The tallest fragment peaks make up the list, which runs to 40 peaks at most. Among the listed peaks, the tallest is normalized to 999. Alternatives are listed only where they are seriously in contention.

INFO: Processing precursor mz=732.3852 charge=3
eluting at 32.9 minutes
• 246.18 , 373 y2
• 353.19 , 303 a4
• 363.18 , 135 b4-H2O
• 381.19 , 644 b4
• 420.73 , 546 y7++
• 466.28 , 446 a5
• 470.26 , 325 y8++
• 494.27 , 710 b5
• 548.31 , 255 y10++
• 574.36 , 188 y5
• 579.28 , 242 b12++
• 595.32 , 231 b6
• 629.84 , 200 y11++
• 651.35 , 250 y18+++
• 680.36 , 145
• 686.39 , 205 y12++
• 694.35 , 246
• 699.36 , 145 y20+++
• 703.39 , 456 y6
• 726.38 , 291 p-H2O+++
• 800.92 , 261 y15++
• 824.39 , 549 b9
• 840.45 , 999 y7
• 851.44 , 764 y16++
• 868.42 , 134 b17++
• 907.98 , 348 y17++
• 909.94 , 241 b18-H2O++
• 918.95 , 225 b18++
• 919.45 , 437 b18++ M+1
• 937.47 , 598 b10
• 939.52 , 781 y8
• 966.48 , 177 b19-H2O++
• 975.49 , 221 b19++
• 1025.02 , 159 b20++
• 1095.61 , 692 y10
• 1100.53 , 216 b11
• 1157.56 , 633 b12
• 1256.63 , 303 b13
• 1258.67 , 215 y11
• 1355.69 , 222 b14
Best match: VGSHITGGDLYGVVHENTLVK (confidence 0.99)
Theoretical neutral mass: 2194.1382 Da
Intensity explained: 97%
Bonds covered: 17 of 20
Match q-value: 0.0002

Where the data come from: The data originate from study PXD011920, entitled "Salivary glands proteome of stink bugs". Sample conditions: material: salivary glands (mature females); extract: soluble protein, trypsin digest. Protease used: trypsin. Instrument of acquisition: Q Exactive Plus.